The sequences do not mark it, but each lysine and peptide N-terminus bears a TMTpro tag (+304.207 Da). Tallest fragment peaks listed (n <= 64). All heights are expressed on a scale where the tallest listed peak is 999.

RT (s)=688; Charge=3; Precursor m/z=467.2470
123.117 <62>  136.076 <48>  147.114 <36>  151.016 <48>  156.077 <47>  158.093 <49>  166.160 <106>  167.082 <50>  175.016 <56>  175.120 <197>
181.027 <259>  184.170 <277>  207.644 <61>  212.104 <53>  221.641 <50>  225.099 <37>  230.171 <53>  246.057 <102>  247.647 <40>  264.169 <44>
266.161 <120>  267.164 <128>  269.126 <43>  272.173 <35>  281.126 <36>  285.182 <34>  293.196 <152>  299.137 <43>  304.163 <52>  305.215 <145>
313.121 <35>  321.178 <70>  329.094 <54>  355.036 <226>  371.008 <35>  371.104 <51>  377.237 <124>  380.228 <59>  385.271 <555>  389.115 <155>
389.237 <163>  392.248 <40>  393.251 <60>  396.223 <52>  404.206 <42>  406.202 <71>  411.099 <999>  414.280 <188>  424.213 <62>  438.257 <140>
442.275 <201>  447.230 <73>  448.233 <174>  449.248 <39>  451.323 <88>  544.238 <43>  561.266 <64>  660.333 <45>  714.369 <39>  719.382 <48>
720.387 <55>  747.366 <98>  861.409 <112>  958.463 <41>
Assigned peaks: 442.275 (b1); 175.120 (y1); 414.280 (a1); 305.215 (cleaved tag); 861.409 (y7); 747.366 (y6); 561.266 (y4); 304.163 (y2); 221.641 (b1^2+); 158.093 (y1-17); 660.333 (y5); 544.238 (y4-17); 958.463 (y8)
Peptide matches:
1. HPNSVQEER: very strong
Modifications: only the fixed ones
Formula: C52[13C]7H95N17[15N]2O20
Theoretical neutral mass: 1398.7176 Da
Mass error: +1.1 ppm
Explained intensity: 19%
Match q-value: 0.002
Source protein: Nitric oxide synthase 1 (Nos1, Q9Z0J4)
Location: 830-838
Precursor neutral mass: 1398.719 Da
Residues whose order the peaks leave open: Q6-E7

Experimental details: Biological source: Mus musculus. Sample details: run type: fraction series; material: cerebellum; fraction: 30. Proteins were proteolysed with trypsin. Instrument: Orbitrap Exploris 480 (fragmentation by HCD).